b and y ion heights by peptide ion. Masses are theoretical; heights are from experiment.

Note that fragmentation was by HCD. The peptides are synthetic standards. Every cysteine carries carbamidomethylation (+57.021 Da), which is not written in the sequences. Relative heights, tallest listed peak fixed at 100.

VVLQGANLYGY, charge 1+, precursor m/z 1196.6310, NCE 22
mz:312.228 ab:1 b3
mz:402.166 ab:3 y3
mz:440.287 ab:7 b4
mz:497.308 ab:4 b5
mz:568.345 ab:16 b6
mz:629.293 ab:6 y5
mz:682.388 ab:26 b7
mz:700.330 ab:4 y6
mz:757.352 ab:16 y7
mz:795.472 ab:100 b8
mz:885.410 ab:21 y8
mz:958.536 ab:67 b9
mz:998.494 ab:31 y9
mz:1015.557 ab:20 b10

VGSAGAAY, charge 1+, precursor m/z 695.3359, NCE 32
mz:157.097 ab:27 b2
mz:182.081 ab:49 y1
mz:244.129 ab:59 b3
mz:253.118 ab:100 y2
mz:315.166 ab:27 b4
mz:324.155 ab:14 y3
mz:372.188 ab:33 b5
mz:381.177 ab:19 y4
mz:443.225 ab:83 b6
mz:452.214 ab:13 y5
mz:514.262 ab:52 b7
mz:539.246 ab:6 y6
mz:596.267 ab:8 y7

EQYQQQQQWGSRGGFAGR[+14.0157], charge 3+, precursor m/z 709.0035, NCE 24
mz:258.108 ab:20 b2
mz:367.706 ab:3 y7^2
mz:411.222 ab:7 y8^2
mz:421.172 ab:6 b3
mz:439.733 ab:47 y9^2
mz:532.773 ab:39 y10^2
mz:549.230 ab:2 b4
mz:578.305 ab:4 y6
mz:596.802 ab:38 y11^2
mz:660.831 ab:61 y12^2
mz:677.289 ab:3 b5
mz:724.861 ab:76 y13^2
mz:788.890 ab:100 y14^2
mz:805.348 ab:2 b6
mz:852.919 ab:50 y15^2
mz:934.451 ab:73 y16^2

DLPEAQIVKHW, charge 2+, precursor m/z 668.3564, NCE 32
mz:205.097 ab:5 y1
mz:229.118 ab:6 b2
mz:326.171 ab:2 b3
mz:342.156 ab:24 y2
mz:441.253 ab:4 y7^2
mz:455.214 ab:1 b4
mz:470.251 ab:10 y3
mz:505.775 ab:3 y8^2
mz:526.251 ab:2 b5
mz:554.301 ab:100 y9^2
mz:569.319 ab:10 y4
mz:610.843 ab:4 y10^2
mz:654.309 ab:1 b6
mz:682.404 ab:9 y5
mz:810.462 ab:6 y6
mz:881.499 ab:20 y7
mz:1010.542 ab:9 y8
mz:1107.595 ab:21 y9

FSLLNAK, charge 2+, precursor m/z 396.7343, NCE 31
mz:147.113 ab:9 y1
mz:218.150 ab:18 y2
mz:235.108 ab:19 b2
mz:332.193 ab:45 y3
mz:445.277 ab:49 y4
mz:558.361 ab:63 y5
mz:645.393 ab:100 y6

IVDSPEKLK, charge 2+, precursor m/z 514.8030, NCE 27
mz:147.113 ab:6 y1
mz:213.160 ab:49 b2
mz:260.197 ab:3 y2
mz:328.187 ab:12 b3
mz:351.213 ab:3 y6^2
mz:388.292 ab:4 y3
mz:408.727 ab:9 y7^2
mz:415.219 ab:4 b4
mz:458.261 ab:26 y8^2
mz:614.387 ab:15 y5
mz:641.314 ab:1 b6
mz:701.419 ab:18 y6
mz:769.409 ab:2 b7
mz:816.446 ab:100 y7
mz:882.493 ab:4 b8
mz:915.515 ab:15 y8

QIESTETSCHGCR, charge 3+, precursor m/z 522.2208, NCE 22
mz:242.150 ab:9 b2
mz:265.119 ab:2 y4^2
mz:345.134 ab:2 y5^2
mz:371.193 ab:1 b3
mz:388.650 ab:9 y6^2
mz:392.171 ab:2 y3
mz:439.174 ab:25 y7^2
mz:503.695 ab:33 y8^2
mz:529.230 ab:3 y4
mz:554.219 ab:45 y9^2
mz:597.735 ab:100 y10^2
mz:662.256 ab:90 y11^2
mz:718.798 ab:6 y12^2
mz:776.293 ab:2 y6

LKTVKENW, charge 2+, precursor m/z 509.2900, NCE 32
mz:205.097 ab:17 y1
mz:242.186 ab:35 b2
mz:319.140 ab:6 y2
mz:338.177 ab:11 y5^2
mz:343.234 ab:8 b3
mz:407.245 ab:3 b7^2
mz:442.302 ab:3 b4
mz:448.183 ab:4 y3
mz:452.748 ab:36 y7^2
mz:570.397 ab:2 b5
mz:576.278 ab:45 y4
mz:675.346 ab:20 y5
mz:699.440 ab:3 b6
mz:776.394 ab:100 y6
mz:813.483 ab:9 b7
mz:904.489 ab:15 y7

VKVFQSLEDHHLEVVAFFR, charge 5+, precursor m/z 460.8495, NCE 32
mz:175.119 ab:30 y1
mz:228.171 ab:17 b2
mz:235.132 ab:10 y3^2
mz:270.650 ab:1 y4^2
mz:322.187 ab:58 y2
mz:327.239 ab:11 b3
mz:469.256 ab:77 y3
mz:474.307 ab:2 b4
mz:478.589 ab:1 b12^3
mz:521.604 ab:17 b13^3
mz:540.293 ab:100 y4
mz:554.626 ab:2 b14^3
mz:639.361 ab:14 y5
mz:660.838 ab:18 b11^2
mz:689.398 ab:5 b6
mz:717.380 ab:14 b12^2
mz:738.430 ab:3 y6
mz:749.875 ab:1 y12^2
mz:781.902 ab:49 b13^2
mz:831.436 ab:12 b14^2
mz:867.472 ab:3 y7
mz:980.556 ab:1 y8
mz:1046.552 ab:3 b9
mz:1117.615 ab:1 y9
mz:1183.611 ab:6 b10

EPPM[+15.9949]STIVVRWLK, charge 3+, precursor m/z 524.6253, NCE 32
mz:147.113 ab:14 y1
mz:227.103 ab:4 b2
mz:260.197 ab:4 y2
mz:351.227 ab:1 y5^2
mz:400.761 ab:5 y6^2
mz:446.276 ab:2 y3
mz:457.303 ab:8 y7^2
mz:507.827 ab:7 y8^2
mz:551.343 ab:31 y9^2
mz:602.377 ab:9 y4
mz:624.860 ab:20 y10^2
mz:673.387 ab:100 y11^2
mz:701.446 ab:15 y5
mz:800.514 ab:22 y6
mz:913.598 ab:8 y7
mz:1014.646 ab:3 y8
mz:1101.678 ab:17 y9
mz:1248.713 ab:1 y10

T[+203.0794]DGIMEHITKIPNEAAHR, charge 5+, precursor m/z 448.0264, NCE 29
mz:175.119 ab:17 y1
mz:227.630 ab:2 y4^2
mz:312.178 ab:9 y2
mz:383.215 ab:14 y3
mz:397.699 ab:100 y7^2
mz:454.252 ab:30 y4
mz:462.925 ab:24 y12^3
mz:505.939 ab:4 y13^3
mz:549.619 ab:32 y14^3
mz:568.812 ab:11 y10^2
mz:583.295 ab:20 y5
mz:587.314 ab:3 y15^3
mz:606.321 ab:57 y16^3
mz:625.354 ab:16 y11^2
mz:644.663 ab:30 y17^3
mz:693.884 ab:17 y12^2
mz:697.338 ab:19 y6
mz:758.405 ab:16 y13^2
mz:794.390 ab:87 y7
mz:823.925 ab:31 y14^2
mz:880.467 ab:2 y15^2
mz:907.474 ab:7 y8
mz:1136.617 ab:3 y10

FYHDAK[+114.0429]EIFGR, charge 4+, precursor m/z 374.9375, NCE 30
mz:175.119 ab:17 y1
mz:190.108 ab:4 y3^2
mz:224.603 ab:1 b3^2
mz:232.140 ab:49 y2
mz:282.116 ab:3 b4^2
mz:311.139 ab:2 b2
mz:379.209 ab:100 y3
mz:438.704 ab:1 b6^2
mz:448.198 ab:8 b3
mz:492.293 ab:19 y4
mz:563.225 ab:9 b4
mz:621.336 ab:12 y5
mz:634.262 ab:9 b5
mz:876.400 ab:1 b6
mz:1005.442 ab:2 b7